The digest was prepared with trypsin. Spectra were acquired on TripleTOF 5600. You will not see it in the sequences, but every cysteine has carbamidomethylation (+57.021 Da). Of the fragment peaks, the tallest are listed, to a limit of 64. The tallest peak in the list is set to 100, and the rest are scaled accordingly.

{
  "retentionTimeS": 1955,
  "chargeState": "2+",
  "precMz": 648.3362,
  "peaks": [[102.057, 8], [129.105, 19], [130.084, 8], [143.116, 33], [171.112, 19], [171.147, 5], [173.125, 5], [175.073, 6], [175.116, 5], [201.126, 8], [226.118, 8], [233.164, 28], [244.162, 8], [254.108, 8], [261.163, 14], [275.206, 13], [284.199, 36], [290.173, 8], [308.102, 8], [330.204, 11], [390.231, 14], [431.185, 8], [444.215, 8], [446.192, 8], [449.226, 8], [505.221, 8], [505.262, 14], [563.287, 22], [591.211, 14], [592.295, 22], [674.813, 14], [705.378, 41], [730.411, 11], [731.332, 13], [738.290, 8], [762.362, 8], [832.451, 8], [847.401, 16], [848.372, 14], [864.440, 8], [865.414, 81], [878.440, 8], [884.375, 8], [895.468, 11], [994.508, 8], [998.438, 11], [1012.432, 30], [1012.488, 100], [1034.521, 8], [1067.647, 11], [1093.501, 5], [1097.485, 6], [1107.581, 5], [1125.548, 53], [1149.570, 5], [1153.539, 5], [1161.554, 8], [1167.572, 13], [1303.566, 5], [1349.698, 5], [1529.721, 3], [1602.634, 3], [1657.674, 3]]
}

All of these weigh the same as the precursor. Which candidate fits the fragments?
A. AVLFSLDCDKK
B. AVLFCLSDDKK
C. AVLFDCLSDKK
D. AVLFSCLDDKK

B

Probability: 0.99
Fragment annotation: 1012.488 is y8, 865.414 is y7, 1125.548 is y9, 705.378 is y6, 284.199 is b3, 143.116 is a2, 563.287 is y9²⁺, 592.295 is y5, 171.112 is b2, 847.401 is y7-H2O, 848.372 is y7-NH3, 505.262 is y4, 390.231 is y3, 275.206 is y2, 130.084 is y1-NH3, 201.126 is int. LS, 446.192 is int. SDDK, 1149.570 is b10